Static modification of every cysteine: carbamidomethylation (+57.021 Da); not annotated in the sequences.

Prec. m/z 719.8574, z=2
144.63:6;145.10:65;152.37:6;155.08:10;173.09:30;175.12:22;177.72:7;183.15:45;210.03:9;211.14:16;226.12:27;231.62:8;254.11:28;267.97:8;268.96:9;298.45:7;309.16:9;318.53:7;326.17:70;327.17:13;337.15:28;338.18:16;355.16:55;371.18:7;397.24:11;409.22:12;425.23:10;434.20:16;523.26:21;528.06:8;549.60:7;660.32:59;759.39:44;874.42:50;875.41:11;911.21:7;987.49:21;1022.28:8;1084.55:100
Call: (pyro)-QAATPLDVHNAYR [firm]
Elemental formula: C63H95N19O20; Matched intensity: 84%; Bonds covered: 10 of 12; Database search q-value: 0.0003; Protein: Uncharacterized protein (CHLRE_16g675188v5, A0A2K3CVT3); Residues: 99-111; Neutral mass: 1437.700 Da
Peak labels: [(145.10, "internal-AT-CO"), (155.08, "a2"), (173.09, "internal-AT"), (175.12, "y1"), (183.15, "internal-PL-CO"), (211.14, "internal-PL"), (226.12, "a3"), (254.11, "b3"), (326.17, "internal-PLD"), (327.17, "a4"), (337.15, "b4-H2O"), (338.18, "y2"), (355.16, "b4"), (409.22, "y3"), (434.20, "b5-H2O"), (523.26, "y4"), (660.32, "y5"), (759.39, "y6"), (874.42, "y7"), (987.49, "y8"), (1084.55, "y9")]

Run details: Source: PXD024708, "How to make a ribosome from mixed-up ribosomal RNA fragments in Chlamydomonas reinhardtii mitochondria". Organism(s): Chlamydomonas reinhardtii. The study characterises the mitochondrial ribosome of the green alga Chlamydomonas reinhardtii by biochemistry, cryo-EM, cryo-ET and amiRNA knockdowns. Mitoribosomes were isolated from purified mitochondria by sucrose density gradients, and gradient fractions were analysed by nanoLC-MS/MS to identify their protein composition. Only one run is deposited here. Protease used: trypsin. The spectra were recorded on Q Exactive.